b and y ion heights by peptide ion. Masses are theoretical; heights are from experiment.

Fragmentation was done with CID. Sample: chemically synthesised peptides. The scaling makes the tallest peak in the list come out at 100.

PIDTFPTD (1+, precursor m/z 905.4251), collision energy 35
326.171 -> I=40 [b_3]
332.145 -> I=11 [y_3]
427.219 -> I=9 [b_4]
479.214 -> I=9 [y_4]
574.287 -> I=100 [b_5]
580.261 -> I=2 [y_5]
671.340 -> I=5 [b_6]
695.288 -> I=3 [y_6]
772.388 -> I=9 [b_7]
808.372 -> I=2 [y_7]

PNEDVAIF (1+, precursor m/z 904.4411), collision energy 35
341.146 -> I=17 [b_3]
456.173 -> I=32 [b_4]
555.241 -> I=25 [b_5]
626.278 -> I=48 [b_6]
693.345 -> I=2 [y_6]
739.362 -> I=100 [b_7]

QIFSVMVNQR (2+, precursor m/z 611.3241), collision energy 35
242.150 -> I=12 [b_2]
303.178 -> I=8 [y_2]
389.218 -> I=8 [b_3]
417.220 -> I=56 [y_3]
476.250 -> I=68 [b_4]
490.753 -> I=24 [y_8++]
516.289 -> I=40 [y_4]
547.295 -> I=8 [y_9++]
575.319 -> I=16 [b_5]
647.329 -> I=100 [y_5]
706.359 -> I=8 [b_6]
746.398 -> I=24 [y_6]
805.428 -> I=16 [b_7]
833.430 -> I=24 [y_7]
919.471 -> I=4 [b_8]
980.498 -> I=48 [y_8]
1047.529 -> I=4 [b_9]
1093.582 -> I=16 [y_9]

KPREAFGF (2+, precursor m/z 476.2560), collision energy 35
166.086 -> I=17 [y_1]
223.108 -> I=24 [y_2]
226.155 -> I=3 [b_2]
291.672 -> I=1 [b_5++]
363.682 -> I=5 [y_6++]
365.206 -> I=38 [b_6++]
370.176 -> I=7 [y_3]
382.256 -> I=9 [b_3]
393.716 -> I=34 [b_7++]
412.208 -> I=9 [y_7++]
441.213 -> I=3 [y_4]
511.299 -> I=5 [b_4]
570.256 -> I=2 [y_5]
582.336 -> I=15 [b_5]
726.357 -> I=11 [y_6]
729.404 -> I=26 [b_6]
786.426 -> I=17 [b_7]
823.410 -> I=100 [y_7]

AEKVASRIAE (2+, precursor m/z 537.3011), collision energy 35
201.087 -> I=7 [b_2]
219.098 -> I=3 [y_2]
329.182 -> I=11 [b_3]
332.182 -> I=2 [y_3]
371.714 -> I=3 [b_7++]
428.250 -> I=68 [b_4]
437.261 -> I=83 [y_8++]
463.775 -> I=28 [b_9++]
488.283 -> I=8 [y_4]
499.287 -> I=12 [b_5]
501.783 -> I=9 [y_9++]
575.315 -> I=25 [y_5]
586.320 -> I=2 [b_6]
646.352 -> I=100 [y_6]
742.421 -> I=5 [b_7]
745.420 -> I=66 [y_7]
855.505 -> I=7 [b_8]
873.515 -> I=9 [y_8]
926.542 -> I=3 [b_9]

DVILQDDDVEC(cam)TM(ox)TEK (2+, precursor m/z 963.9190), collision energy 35
328.187 -> I=23 [b_3]
377.203 -> I=8 [y_3]
441.271 -> I=14 [b_4]
524.238 -> I=11 [y_4]
564.731 -> I=2 [y_9++]
569.329 -> I=8 [b_5]
625.286 -> I=24 [y_5]
679.758 -> I=1 [y_11++]
684.356 -> I=10 [b_6]
743.787 -> I=10 [y_12++]
785.317 -> I=57 [y_6]
799.383 -> I=12 [b_7]
800.329 -> I=71 [y_13++]
856.871 -> I=40 [y_14++]
906.406 -> I=3 [y_15++]
914.359 -> I=100 [y_7]
1013.428 -> I=52 [y_8]
1128.455 -> I=13 [y_9]
1142.521 -> I=26 [b_10]
1243.482 -> I=26 [y_10]
1302.552 -> I=11 [b_11]
1358.509 -> I=51 [y_11]
1403.599 -> I=4 [b_12]
1486.567 -> I=32 [y_12]
1550.635 -> I=5 [b_13]
1599.651 -> I=10 [y_13]
1651.683 -> I=2 [b_14]
1780.725 -> I=10 [b_15]

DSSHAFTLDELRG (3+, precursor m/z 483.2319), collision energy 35
203.066 -> I=2 [b_2]
232.140 -> I=4 [y_2]
237.637 -> I=2 [y_4++]
249.601 -> I=3 [b_5++]
290.098 -> I=1 [b_3]
295.151 -> I=21 [y_5++]
323.135 -> I=4 [b_6++]
345.224 -> I=25 [y_3]
351.693 -> I=18 [y_6++]
373.659 -> I=19 [b_7++]
402.217 -> I=12 [y_7++]
427.157 -> I=7 [b_4]
430.201 -> I=55 [b_8++]
474.267 -> I=41 [y_4]
475.751 -> I=6 [y_8++]
498.194 -> I=4 [b_5]
511.269 -> I=10 [y_9++]
552.236 -> I=19 [b_10++]
579.799 -> I=3 [y_10++]
589.294 -> I=100 [y_5]
608.778 -> I=9 [b_11++]
623.315 -> I=14 [y_11++]
645.263 -> I=12 [b_6]
666.831 -> I=3 [y_12++]
686.828 -> I=3 [b_12++]
702.378 -> I=12 [y_6]
746.310 -> I=22 [b_7]
803.426 -> I=3 [y_7]
859.394 -> I=10 [b_8]
974.421 -> I=2 [b_9]

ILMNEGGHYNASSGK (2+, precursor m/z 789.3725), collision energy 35
227.175 -> I=2 [b_2]
291.166 -> I=7 [y_3]
358.216 -> I=2 [b_3]
378.198 -> I=14 [y_4]
426.705 -> I=2 [b_8++]
449.235 -> I=10 [y_5]
460.715 -> I=1 [y_9++]
472.259 -> I=4 [b_4]
489.225 -> I=4 [y_10++]
553.747 -> I=2 [y_11++]
563.278 -> I=21 [y_6]
565.258 -> I=1 [b_10++]
600.777 -> I=2 [b_11++]
601.301 -> I=11 [b_5]
610.768 -> I=31 [y_12++]
658.323 -> I=8 [b_6]
676.288 -> I=100 [y_13++]
687.809 -> I=2 [b_13++]
715.344 -> I=3 [b_7]
716.320 -> I=2 [b_14++]
726.342 -> I=33 [y_7]
732.830 -> I=41 [y_14++]
852.403 -> I=19 [b_8]
863.401 -> I=18 [y_8]
920.422 -> I=18 [y_9]
977.444 -> I=83 [y_10]
1015.467 -> I=21 [b_9]
1106.486 -> I=23 [y_11]
1129.510 -> I=14 [b_10]
1200.547 -> I=24 [b_11]
1220.529 -> I=30 [y_12]
1287.579 -> I=10 [b_12]
1351.570 -> I=20 [y_13]
1374.611 -> I=6 [b_13]
1431.632 -> I=4 [b_14]

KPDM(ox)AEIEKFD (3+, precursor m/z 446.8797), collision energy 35
134.045 -> I=6 [y_1]
171.095 -> I=1 [b_3++]
205.108 -> I=2 [y_3++]
226.155 -> I=6 [b_2]
244.612 -> I=6 [b_4++]
269.629 -> I=3 [y_4++]
280.131 -> I=8 [b_5++]
281.113 -> I=5 [y_2]
326.171 -> I=51 [y_5++]
341.182 -> I=2 [b_3]
344.652 -> I=73 [b_6++]
390.692 -> I=13 [y_6++]
401.194 -> I=36 [b_7++]
409.208 -> I=16 [y_3]
426.211 -> I=10 [y_7++]
465.715 -> I=6 [b_8++]
488.217 -> I=14 [b_4]
499.729 -> I=1 [y_8++]
529.763 -> I=5 [b_9++]
538.251 -> I=92 [y_4]
557.242 -> I=6 [y_9++]
559.254 -> I=26 [b_5]
603.297 -> I=17 [b_10++]
605.768 -> I=7 [y_10++]
651.335 -> I=100 [y_5]
688.297 -> I=48 [b_6]
780.377 -> I=6 [y_6]
801.381 -> I=3 [b_7]

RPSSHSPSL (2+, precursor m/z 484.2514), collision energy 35
219.134 -> I=9 [y_2]
254.161 -> I=3 [b_2]
316.187 -> I=70 [y_3]
326.662 -> I=6 [b_6++]
341.193 -> I=1 [b_3]
375.188 -> I=9 [b_7++]
403.219 -> I=20 [y_4]
406.201 -> I=49 [y_8++]
418.704 -> I=64 [b_8++]
428.225 -> I=27 [b_4]
565.284 -> I=27 [b_5]
627.310 -> I=5 [y_6]
652.316 -> I=100 [b_6]
714.342 -> I=1 [y_7]
811.394 -> I=2 [y_8]
836.401 -> I=1 [b_8]

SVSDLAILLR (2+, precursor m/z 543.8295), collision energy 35
175.119 -> I=11 [y_1]
187.108 -> I=22 [b_2]
274.140 -> I=4 [b_3]
288.203 -> I=38 [y_2]
389.167 -> I=6 [b_4]
401.287 -> I=43 [y_3]
407.263 -> I=2 [y_7++]
450.779 -> I=36 [y_8++]
500.314 -> I=6 [y_9++]
502.251 -> I=22 [b_5]
514.371 -> I=47 [y_4]
573.288 -> I=17 [b_6]
585.408 -> I=53 [y_5]
686.372 -> I=15 [b_7]
698.492 -> I=8 [y_6]
799.456 -> I=17 [b_8]
813.519 -> I=12 [y_7]
900.551 -> I=100 [y_8]
912.540 -> I=11 [b_9]

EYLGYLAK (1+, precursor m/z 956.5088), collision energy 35
293.113 -> I=3 [b_2]
331.234 -> I=33 [y_3]
406.197 -> I=20 [b_3]
463.219 -> I=23 [b_4]
494.297 -> I=30 [y_4]
551.319 -> I=82 [y_5]
626.282 -> I=77 [b_5]
664.403 -> I=92 [y_6]
739.366 -> I=100 [b_6]
810.403 -> I=80 [b_7]
827.466 -> I=77 [y_7]